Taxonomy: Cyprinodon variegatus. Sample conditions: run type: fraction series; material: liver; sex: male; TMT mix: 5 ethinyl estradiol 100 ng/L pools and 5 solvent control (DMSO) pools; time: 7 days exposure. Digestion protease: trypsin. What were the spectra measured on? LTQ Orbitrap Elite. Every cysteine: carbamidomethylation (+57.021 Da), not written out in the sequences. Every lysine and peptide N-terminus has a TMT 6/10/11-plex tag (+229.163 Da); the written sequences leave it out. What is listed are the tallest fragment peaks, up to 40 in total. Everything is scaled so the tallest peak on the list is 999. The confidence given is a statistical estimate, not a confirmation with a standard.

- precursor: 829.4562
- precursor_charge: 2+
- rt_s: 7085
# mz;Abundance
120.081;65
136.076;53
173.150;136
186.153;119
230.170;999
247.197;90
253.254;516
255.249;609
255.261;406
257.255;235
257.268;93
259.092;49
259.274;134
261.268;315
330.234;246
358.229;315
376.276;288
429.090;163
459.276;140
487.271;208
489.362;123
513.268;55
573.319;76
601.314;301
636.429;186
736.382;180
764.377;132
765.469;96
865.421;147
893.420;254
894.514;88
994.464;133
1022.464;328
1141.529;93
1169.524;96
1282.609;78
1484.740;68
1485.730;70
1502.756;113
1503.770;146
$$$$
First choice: QENYEEFLK 0.90
Chemical formula: C70[13C]8H118N14[15N]2O23
Calculated mass: 1656.8765 Da
Intensity explained: 57%
Backbone bonds with an ion: 8 of 8
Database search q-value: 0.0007
Protein match: Fatty acid-binding protein, liver-type (A0A3Q2GN34)
Species: Cyprinodon variegatus
Peak annotations: imm. F = 120.081; imm. Y = 136.076; tag ion = 230.170; a1 = 330.234; b1 = 358.229; y1 = 376.276; a2 = 459.276; b2 = 487.271; y2 = 489.362; a3 = 573.319; b3 = 601.314; y3 = 636.429; a4 = 736.382; b4 = 764.377; y4 = 765.469; a5 = 865.421; b5 = 893.420; y5 = 894.514; a6 = 994.464; b6 = 1022.464; b7 = 1169.524; b8 = 1282.609